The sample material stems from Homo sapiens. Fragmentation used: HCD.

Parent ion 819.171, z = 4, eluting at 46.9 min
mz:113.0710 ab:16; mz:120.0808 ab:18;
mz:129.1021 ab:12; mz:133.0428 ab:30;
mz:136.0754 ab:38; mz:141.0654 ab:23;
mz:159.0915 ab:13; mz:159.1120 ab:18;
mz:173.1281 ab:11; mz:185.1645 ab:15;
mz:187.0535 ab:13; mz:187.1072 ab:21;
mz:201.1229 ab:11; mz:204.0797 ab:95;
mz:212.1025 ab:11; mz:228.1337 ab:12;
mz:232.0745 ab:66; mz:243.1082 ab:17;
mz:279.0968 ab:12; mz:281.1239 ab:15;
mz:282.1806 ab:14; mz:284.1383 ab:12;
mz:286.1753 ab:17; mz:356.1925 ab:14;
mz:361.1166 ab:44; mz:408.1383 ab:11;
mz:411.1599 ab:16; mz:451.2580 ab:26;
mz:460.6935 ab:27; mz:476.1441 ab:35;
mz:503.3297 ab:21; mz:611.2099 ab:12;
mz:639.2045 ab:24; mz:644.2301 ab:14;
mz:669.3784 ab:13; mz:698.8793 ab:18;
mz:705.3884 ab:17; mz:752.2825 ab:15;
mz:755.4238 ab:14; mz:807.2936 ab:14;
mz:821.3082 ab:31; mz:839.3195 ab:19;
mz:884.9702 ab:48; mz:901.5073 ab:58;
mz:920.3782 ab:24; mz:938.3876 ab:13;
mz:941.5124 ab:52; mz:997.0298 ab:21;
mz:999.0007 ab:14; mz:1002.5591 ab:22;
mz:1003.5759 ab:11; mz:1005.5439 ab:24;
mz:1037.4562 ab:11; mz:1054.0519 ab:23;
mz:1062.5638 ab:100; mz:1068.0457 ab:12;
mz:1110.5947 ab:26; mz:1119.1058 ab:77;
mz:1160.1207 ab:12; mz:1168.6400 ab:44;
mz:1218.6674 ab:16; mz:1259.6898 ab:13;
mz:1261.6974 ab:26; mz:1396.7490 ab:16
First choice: C(cam)AEDYLSVVLNQLC(cam)VLHEKTPVSDRVTK, firm
Modified residues: carbamidomethylation on C1 and carbamidomethylation on C14
Formula: C141H233N39O46S2
Theoretical neutral mass: 3272.6533 Da
Share of listed intensity explained: 81%
Backbone bonds with an ion: 19 of 27
Source protein: Albumin (ALB, P02768)
Protein's organism: Homo sapiens
Observed mass: 3272.655 Da
Interpreted peaks: y4 at 503.3297 | y6 at 705.3884 | y8 at 901.5073 | y8^2 at 451.2580 | y9 at 1002.5591 | y11 at 1259.6898 | y12 at 1396.7490 | y12^2 at 698.8793 | y13^2 at 755.4238 | y15^2 at 884.9702 | y16^2 at 941.5124 | y17^2 at 1005.5439 | y18^2 at 1062.5638 | y19^2 at 1119.1058 | y20^2 at 1168.6400 | y22^2 at 1261.6974 | b2 at 232.0745 | b3 at 361.1166 | b4 at 476.1441 | b5 at 639.2045 | b7 at 839.3195 | b8 at 938.3876 | b9 at 1037.4562 | y1-18 at 129.1021 | y17-17^2 at 997.0298 | y18-17^2 at 1054.0519 | y19-17^2 at 1110.5947 | y20-17^2 at 1160.1207 | b7-18 at 821.3082 | b8-18 at 920.3782 | a1 at 133.0428 | a2 at 204.0797 | a5 at 611.2099 | int. SV-28 at 159.1120 | int. LS-28 at 173.1281 | int. SV at 187.1072 | int. LS at 201.1229 | int. LN at 228.1337 | int. NQ at 243.1082 | int. DY at 279.0968 | int. SVV at 286.1753 | int. LNQ at 356.1925 | int. EDY at 408.1383 | Imm-Y at 136.0754